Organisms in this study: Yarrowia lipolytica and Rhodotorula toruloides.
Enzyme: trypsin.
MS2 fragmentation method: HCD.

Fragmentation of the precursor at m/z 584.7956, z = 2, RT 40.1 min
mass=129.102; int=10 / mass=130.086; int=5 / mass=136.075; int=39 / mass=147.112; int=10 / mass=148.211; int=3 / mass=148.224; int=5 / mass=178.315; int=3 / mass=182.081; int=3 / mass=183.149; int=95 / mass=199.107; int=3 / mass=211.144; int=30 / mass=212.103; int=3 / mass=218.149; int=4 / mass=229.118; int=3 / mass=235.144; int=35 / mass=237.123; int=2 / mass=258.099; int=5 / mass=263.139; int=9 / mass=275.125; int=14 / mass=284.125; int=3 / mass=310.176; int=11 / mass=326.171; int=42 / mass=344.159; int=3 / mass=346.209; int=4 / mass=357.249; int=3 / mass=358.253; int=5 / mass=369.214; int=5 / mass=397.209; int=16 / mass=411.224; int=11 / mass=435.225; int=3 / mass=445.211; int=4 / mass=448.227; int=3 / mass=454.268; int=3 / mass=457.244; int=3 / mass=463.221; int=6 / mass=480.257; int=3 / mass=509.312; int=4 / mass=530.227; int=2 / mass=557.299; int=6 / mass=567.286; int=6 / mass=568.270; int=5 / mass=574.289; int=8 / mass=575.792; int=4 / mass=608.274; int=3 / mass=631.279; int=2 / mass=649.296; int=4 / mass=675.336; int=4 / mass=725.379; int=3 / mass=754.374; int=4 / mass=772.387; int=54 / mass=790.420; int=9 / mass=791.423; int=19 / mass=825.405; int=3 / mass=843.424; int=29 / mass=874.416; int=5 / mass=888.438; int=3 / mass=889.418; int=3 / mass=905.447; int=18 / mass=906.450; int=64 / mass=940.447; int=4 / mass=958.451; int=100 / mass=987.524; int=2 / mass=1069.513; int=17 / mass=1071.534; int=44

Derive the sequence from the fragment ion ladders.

The 2+ precursor ion, m/z 584.7956, has neutral mass 1167.577 Da.

y series, C-terminal residue first, counted from water plus a proton (19.018):
y1 147.112: +128.094 = K
y2 310.176: +163.064 = Y
y3 411.224: +101.048 = T
y4 574.289: +163.065 = Y
y5 675.336: +101.047 = T
y6 772.387: +97.051 = P
y7 843.424: +71.037 = A
y8 958.451: +115.027 = D
y9 1071.534: +113.083 = L/I
Intact peptide (MH+) less the final y ion: 97.05 = P

b ions, from the N-terminus, starting at a proton (1.007):
b2 211.144: +210.137 = a gap (could be L/I + P, in either order)
b3 326.171: +115.027 = D
b4 397.209: +71.038 = A

Peptide: PLDAPTYTYK | calculated mass: 1167.581 Da. The steps do not tell L from I, so the letters chosen there are not shown by the ladders.

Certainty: near certain, 99%
Assigned peaks: y1-H2O (129.102); y1-NH3 (130.086); Y immonium (136.075); y1 (147.112); a2 (183.149); internal-PT (199.107); b2 (211.144); internal-LD (229.118); internal-DAP (284.125); y2 (310.176); b3 (326.171); a4 (369.214); b4 (397.209); y3 (411.224); internal-PTYT (463.221); y4 (574.289); precursor-H2O++ (575.792); y5 (675.336); y6-H2O (754.374); y6 (772.387); y7 (843.424); y8-H2O (940.447); y8 (958.451); y9 (1071.534)